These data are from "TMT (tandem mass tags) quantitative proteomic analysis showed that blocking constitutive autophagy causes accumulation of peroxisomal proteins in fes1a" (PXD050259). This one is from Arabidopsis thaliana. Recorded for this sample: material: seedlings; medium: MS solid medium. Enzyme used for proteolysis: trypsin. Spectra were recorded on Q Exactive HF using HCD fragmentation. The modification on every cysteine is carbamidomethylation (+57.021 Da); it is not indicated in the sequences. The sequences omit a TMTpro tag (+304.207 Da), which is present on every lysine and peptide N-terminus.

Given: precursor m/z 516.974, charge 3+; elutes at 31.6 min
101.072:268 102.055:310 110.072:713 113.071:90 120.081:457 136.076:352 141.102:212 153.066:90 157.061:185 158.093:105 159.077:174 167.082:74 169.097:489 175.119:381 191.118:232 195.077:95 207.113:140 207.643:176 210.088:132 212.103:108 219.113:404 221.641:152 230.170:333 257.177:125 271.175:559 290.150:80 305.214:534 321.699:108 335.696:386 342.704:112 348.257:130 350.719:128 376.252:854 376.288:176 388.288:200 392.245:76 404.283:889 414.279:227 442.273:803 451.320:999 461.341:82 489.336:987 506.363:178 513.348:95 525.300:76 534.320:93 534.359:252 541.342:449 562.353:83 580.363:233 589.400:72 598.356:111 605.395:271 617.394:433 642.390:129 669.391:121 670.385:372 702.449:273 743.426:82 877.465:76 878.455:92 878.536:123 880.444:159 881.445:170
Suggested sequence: VHEIPAM(ox)K
Assignment confidence: almost certain
PTMs: oxidation on M7
Theoretical neutral mass: 1547.8991 Da
Explained intensity: 39%
Cleavages seen: 6 of 7
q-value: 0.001
Order taken from the database: I4-P5
Identified fragments: [(451.320, "y1"), (404.283, "b1"), (110.072, "imm H"), (271.175, "b2 2+"), (305.214, "whole tag"), (541.342, "b2"), (335.696, "b3 2+"), (670.385, "b3"), (102.055, "imm E"), (702.449, "y4-CH4SO"), (605.395, "y3-CH4SO"), (534.359, "y2-CH4SO"), (376.288, "a1"), (642.390, "a3"), (669.391, "y3"), (598.356, "y2"), (513.348, "a2")]